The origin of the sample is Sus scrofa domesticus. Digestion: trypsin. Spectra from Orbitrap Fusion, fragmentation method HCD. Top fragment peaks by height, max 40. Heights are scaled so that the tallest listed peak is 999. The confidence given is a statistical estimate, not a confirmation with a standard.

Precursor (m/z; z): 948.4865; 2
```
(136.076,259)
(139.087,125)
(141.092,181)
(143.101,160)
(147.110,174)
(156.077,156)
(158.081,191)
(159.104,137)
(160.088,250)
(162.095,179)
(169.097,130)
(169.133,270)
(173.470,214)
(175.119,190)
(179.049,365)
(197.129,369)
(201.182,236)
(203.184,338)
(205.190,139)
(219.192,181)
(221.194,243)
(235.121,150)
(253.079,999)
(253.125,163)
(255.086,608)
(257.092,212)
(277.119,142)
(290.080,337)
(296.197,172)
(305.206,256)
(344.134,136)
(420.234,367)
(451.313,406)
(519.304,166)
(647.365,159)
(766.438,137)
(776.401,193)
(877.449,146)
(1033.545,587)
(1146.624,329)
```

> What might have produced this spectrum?
[iTRAQ8plex]-DVQETVGLPVVFEC[Carbamidomethyl]
How sure: near certain

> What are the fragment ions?
179.05 [y1] | 290.08 [y2-H2O] | 296.20 [int(PVV)] | 420.23 [b1] | 519.30 [b2] | 647.37 [b3] | 776.40 [b4] | 877.45 [b5] | 1033.55 [b7] | 1146.62 [b8]

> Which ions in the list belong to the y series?
y1.

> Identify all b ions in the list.
b1, b2, b3, b4, b5, b7 and b8.

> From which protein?
Titin (A0A480SN35), residues 3532 to 3545 (shared; other genes: 4).